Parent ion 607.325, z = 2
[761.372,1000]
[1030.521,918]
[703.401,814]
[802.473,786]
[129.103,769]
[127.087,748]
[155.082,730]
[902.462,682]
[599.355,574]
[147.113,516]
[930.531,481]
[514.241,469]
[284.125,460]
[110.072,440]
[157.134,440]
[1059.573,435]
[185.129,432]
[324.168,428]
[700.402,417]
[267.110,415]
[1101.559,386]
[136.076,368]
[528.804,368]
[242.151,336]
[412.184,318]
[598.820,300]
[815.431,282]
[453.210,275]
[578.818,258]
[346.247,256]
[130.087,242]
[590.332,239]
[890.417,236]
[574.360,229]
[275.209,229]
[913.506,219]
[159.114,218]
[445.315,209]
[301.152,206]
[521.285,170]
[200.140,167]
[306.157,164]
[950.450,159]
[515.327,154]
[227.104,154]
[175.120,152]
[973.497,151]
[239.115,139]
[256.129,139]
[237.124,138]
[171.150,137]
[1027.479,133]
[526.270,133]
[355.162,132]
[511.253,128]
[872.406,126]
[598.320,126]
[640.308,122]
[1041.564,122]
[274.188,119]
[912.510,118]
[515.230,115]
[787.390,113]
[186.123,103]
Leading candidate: GPEQVEEVAKK (0.99)
Mods: none; Intensity explained: 43%; Bonds covered: 10 of 10; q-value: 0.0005; Species: Methanococcus maripaludis; Observed mass: 1212.635 Da; Order not shown by the fragments: none
Assigned peaks:
- 147.11: y1 +K
- 275.21: y2 +K
- 346.25: y3 +A
- 445.32: y4 +V
- 574.36: y5 +E
- 703.40: y6 +E
- 802.47: y7 +V
- 930.53: y8 +Q
- 1059.57: y9 +E
- 578.82: y10^2+ +P
- 155.08: b2 +GP
- 284.13: b3 +E
- 412.18: b4 +Q
- 511.25: b5 +V
- 129.10: y1-H2O
- 130.09: y1-NH3
- 912.51: y8-H2O
- 913.51: y8-NH3
- 1041.56: y9-H2O
- 521.29: y9-H2O^2+
- 127.09: a2
- 256.13: a3
- 598.32: prec-H2O^2+
- 598.82: prec-NH3^2+
- 355.16: int. PEQ

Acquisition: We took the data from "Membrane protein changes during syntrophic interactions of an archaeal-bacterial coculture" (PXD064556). Species listed for the study: Nitratidesulfovibrio vulgaris str. Hildenborough and Methanococcus maripaludis S2. Sample details: material: whole cells; medium: CCMA medium, anaerobic, 37 °C; time: stationary phase. The digesting enzyme was trypsin. Setup: Orbitrap Exploris 480, HCD.